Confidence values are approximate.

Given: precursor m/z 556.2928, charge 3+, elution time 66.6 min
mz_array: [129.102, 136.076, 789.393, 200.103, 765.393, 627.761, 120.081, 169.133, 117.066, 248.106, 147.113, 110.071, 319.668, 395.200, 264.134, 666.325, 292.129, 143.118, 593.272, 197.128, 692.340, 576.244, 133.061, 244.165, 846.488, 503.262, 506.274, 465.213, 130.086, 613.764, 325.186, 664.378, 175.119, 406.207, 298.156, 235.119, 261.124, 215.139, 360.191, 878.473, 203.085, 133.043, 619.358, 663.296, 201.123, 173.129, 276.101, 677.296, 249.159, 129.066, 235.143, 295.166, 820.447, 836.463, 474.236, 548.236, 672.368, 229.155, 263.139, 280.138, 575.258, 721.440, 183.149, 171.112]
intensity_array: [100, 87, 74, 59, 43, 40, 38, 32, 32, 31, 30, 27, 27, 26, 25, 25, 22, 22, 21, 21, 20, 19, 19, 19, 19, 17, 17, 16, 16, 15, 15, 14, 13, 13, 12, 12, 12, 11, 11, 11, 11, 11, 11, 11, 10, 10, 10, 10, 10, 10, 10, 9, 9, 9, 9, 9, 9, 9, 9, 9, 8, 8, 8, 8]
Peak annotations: {"y1": 147.113, "y4": 465.213, "y5": 593.272, "y6": 692.340, "y7": 789.393, "y7++": 395.200, "b3": 406.207, "b4": 503.262, "b5": 666.325, "b6": 765.393, "b7": 878.473, "y1-H2O": 129.102, "y1-NH3": 130.086, "y5-H2O": 575.258, "y5-NH3": 576.244, "int. PVQ": 325.186, "int. PYV": 360.191, "int. NPYV": 474.236, "Imm-C(cam)": 133.043, "Imm-Y": 136.076}
Match: KYNPYVLPVQC[Carbamidomethyl]TGK, secure, 99%
Chemical formula: C76H119N19O21S
Calculated monoisotopic mass: 1665.8549 Da
Mass error: +1.0 ppm
Bonds covered: 9 of 13
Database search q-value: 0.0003
Protein: Sodium/potassium-transporting ATPase subunit beta (ATP1B1, G3MWR4)
Protein's organism: Bos taurus
Order not shown by the fragments: K1-N3, C11-G13

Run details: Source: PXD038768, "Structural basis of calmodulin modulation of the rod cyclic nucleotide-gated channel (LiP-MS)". Species of origin: Bos taurus. Sample details: material: rod outer segment membranes. Proteins were subjected to digestion with trypsin. Instrument and fragmentation method: Orbitrap Exploris 480, HCD.